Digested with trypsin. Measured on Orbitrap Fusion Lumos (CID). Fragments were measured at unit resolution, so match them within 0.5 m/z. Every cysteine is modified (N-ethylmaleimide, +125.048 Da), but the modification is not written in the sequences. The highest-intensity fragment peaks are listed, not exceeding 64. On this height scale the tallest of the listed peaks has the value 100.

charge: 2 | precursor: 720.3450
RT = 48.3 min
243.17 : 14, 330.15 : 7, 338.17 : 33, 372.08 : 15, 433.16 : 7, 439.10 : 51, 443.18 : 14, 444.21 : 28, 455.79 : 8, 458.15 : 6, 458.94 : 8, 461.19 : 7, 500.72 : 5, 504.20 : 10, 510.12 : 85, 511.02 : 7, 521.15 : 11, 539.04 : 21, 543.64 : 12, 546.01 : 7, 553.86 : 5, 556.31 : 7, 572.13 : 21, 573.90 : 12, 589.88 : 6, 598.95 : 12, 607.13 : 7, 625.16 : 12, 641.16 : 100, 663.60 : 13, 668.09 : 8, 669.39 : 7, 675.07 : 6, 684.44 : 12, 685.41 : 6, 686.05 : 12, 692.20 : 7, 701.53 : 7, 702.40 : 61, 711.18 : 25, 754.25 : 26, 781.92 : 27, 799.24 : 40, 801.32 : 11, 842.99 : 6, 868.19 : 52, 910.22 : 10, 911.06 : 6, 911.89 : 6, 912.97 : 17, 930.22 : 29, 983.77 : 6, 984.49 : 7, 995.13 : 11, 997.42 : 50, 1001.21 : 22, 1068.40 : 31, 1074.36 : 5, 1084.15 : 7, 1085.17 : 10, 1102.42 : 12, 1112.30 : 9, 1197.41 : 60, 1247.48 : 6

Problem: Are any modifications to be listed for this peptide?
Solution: Modifications to report: none.

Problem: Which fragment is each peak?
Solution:
338.17	y2
439.10	y3
510.12	y4
641.16	y5
754.25	y6
868.19	y7
997.42	y8
1068.40	y9
1197.41	y10
663.60	y11++
243.17	b2
372.08	b3
443.18	b4
572.13	b5
686.05	b6
799.24	b7
930.22	b8
1001.21	b9
1102.42	b10
668.09	b6-H2O
1247.48	b11-H2O
1074.36	a10
711.18	precursor-H2O++
511.02	y4 iso1

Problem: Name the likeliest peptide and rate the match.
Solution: IEEAENLMATYR [99%]

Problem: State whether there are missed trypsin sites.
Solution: Missed cleavages: none.